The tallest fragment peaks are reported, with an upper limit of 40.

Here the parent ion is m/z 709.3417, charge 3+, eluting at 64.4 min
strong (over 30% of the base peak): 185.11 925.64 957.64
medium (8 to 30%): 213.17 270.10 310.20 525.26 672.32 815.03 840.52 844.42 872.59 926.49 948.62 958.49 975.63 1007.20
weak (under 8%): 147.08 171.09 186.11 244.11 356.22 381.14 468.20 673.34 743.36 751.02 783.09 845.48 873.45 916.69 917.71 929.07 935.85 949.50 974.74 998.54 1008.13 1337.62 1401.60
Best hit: IVGLDQVTGM[+15.9949]TETAFGSAYK with a sodium ion in place of a proton (+21.982 Da) (unlocalised)
Chance of being right: 90%
Protein: Myosin-10 (MYH10, P35580); Residues: 625-644; Taxon: Homo sapiens
Annotation:
147.08,y1
310.20,y2
381.14,y3
468.20,y4
525.26,y5
672.32,y6
743.36,y7
844.42,y8
1401.60,y13
751.02,y14²⁺
815.03,y15²⁺
872.59,y16²⁺
929.07,y17²⁺
957.64,y18²⁺
1007.20,y19²⁺
213.17,b2
270.10,b3
948.62,y18-H2O²⁺
185.11,a2
673.34,y6 13C
845.48,y8 13C

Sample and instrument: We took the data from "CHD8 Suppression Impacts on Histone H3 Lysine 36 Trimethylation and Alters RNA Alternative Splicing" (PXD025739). In terms of species, the sample is from Homo sapiens. Protease: trypsin. Data were collected with HCD fragmentation on Orbitrap Fusion. Expect fragment mass errors of up to 0.5 m/z.